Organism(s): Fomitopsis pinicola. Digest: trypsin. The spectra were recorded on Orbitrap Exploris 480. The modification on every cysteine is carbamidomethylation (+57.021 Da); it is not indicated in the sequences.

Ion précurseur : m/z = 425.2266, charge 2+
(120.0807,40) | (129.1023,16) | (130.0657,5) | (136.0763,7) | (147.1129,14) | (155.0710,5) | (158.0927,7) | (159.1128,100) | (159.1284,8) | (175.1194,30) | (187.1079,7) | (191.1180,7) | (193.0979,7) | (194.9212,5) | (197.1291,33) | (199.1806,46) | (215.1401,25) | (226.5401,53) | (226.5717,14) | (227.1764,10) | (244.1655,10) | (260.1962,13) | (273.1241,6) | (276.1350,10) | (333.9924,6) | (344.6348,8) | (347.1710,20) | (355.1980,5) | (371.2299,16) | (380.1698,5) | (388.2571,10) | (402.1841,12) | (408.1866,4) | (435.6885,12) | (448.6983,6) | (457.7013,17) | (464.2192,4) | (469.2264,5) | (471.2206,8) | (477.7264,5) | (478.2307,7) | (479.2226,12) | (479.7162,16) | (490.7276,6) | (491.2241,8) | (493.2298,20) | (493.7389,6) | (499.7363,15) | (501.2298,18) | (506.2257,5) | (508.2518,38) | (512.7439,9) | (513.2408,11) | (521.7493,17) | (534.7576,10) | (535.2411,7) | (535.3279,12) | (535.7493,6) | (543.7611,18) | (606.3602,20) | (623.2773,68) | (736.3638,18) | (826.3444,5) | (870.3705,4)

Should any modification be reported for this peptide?
No modification to report.

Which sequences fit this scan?
LLDFADR - 95%

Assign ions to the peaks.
{"175.1194": "y1", "508.2518": "y4", "623.2773": "y5", "736.3638": "y6", "227.1764": "b2", "158.0927": "y1-NH3", "491.2241": "y4-NH3", "199.1806": "a2", "120.0807": "immonium F"}